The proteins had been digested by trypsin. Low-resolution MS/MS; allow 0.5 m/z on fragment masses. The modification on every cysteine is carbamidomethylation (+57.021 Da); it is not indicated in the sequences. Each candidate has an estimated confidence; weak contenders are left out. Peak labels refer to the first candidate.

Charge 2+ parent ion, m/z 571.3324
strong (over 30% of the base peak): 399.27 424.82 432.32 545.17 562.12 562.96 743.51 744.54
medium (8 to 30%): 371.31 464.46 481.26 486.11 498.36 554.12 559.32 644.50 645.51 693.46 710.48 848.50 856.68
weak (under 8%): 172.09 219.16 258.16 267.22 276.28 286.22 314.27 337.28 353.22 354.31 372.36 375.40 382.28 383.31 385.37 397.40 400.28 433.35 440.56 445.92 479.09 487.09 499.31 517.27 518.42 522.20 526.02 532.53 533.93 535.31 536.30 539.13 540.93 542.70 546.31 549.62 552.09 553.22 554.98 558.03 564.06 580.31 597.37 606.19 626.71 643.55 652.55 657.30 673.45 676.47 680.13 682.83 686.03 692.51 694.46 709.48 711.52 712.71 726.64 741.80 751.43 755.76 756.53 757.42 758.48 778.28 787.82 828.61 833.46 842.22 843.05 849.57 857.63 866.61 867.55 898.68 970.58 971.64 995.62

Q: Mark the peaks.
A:
- 172.09: b2+
- 276.28: y2+
- 286.22: b3+
- 371.31: a4+
- 382.28: b4-NH3+
- 383.31: b4-NH3+ M+1
- 399.27: b4+
- 400.28: b4+ M+1
- 432.32: y4+
- 433.35: y4+ M+1
- 481.26: b5-NH3+
- 486.11: y9++
- 498.36: b5+
- 499.31: b5+ M+1
- 562.12: prec-H2O++
- 597.37: b6+
- 644.50: y6+
- 645.51: y6+ M+1
- 692.51: b7-H2O+
- 693.46: b7-NH3+
- 694.46: b7-NH3+ M+1
- 710.48: b7+
- 711.52: b7+ M+1
- 743.51: y7+
- 744.54: y7+ M+1
- 848.50: b9-H2O+
- 856.68: y8+
- 857.63: y8+ M+1
- 866.61: b9+
- 867.55: b9+ M+1
- 970.58: y9+
- 971.64: y9+ M+1
- 995.62: b10+

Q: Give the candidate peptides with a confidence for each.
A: GNNIVVLGVEK
Posterior probability: 0.99

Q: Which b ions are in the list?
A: b2, b3, b4, b5, b6, b7, b9 and b10.

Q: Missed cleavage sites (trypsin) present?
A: Zero.

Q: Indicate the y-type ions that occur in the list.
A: y2, y4, y6, y7, y8 and y9.

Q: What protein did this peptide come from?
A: Proteasome subunit alpha type (CGI_10025667, K1R6F1), residues 39 to 49 (other genes whose proteins hold it: 1).